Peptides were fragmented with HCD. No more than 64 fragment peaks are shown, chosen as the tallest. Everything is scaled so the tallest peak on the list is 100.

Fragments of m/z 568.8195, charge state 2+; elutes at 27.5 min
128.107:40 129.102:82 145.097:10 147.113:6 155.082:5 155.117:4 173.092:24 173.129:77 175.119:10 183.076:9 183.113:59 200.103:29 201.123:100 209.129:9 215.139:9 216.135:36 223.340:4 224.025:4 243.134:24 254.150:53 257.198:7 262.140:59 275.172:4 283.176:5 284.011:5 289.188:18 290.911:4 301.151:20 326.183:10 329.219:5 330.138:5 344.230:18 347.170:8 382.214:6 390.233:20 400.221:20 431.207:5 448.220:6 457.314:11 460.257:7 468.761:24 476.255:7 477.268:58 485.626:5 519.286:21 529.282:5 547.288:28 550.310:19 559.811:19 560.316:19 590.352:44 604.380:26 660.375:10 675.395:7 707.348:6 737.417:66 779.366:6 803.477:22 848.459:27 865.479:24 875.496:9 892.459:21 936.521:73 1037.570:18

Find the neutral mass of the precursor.
It comes to 1135.624 Da, via (m/z − 1.00728) × 2.

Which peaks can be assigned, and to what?
y2 at 262.140, y3 at 390.233, y4 at 477.268, y5 at 590.352, y6 at 737.417, y7 at 865.479, y8 at 936.521, y8 2+ at 468.761, y9 at 1037.570, y9 2+ at 519.286, b2 at 201.123, b4 at 400.221, b5 at 547.288, b6 at 660.375, b8 at 875.496, y7-NH3 at 848.459, b2-H2O at 183.113, b3-H2O at 254.150, b5-H2O at 529.282, a2 at 173.129, prec-H2O 2+ at 559.811, int. TA-CO at 145.097, int. TA-H2O at 155.082, int. TA at 173.092, int. AQ at 200.103, int. SK at 216.135, int. KK at 257.198, int. TAQ at 301.151, int. ISK at 329.219, int. SKK at 344.230, int. AQF at 347.170, int. TAQF at 448.220, int. ISKK at 457.314, int. AQFI at 460.257, int. QFIS at 476.255, prec-H2O 2+ isotope at 560.316

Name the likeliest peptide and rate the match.
VTAQFISKKD
Conf.: confident

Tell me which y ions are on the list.
y2, y3, y4, y5, y6, y7, y8 and y9.

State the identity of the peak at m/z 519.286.
The annotation at m/z 519.286 is y9 2+, which stands for the last 9 residues (TAQFISKKD), charge 2+.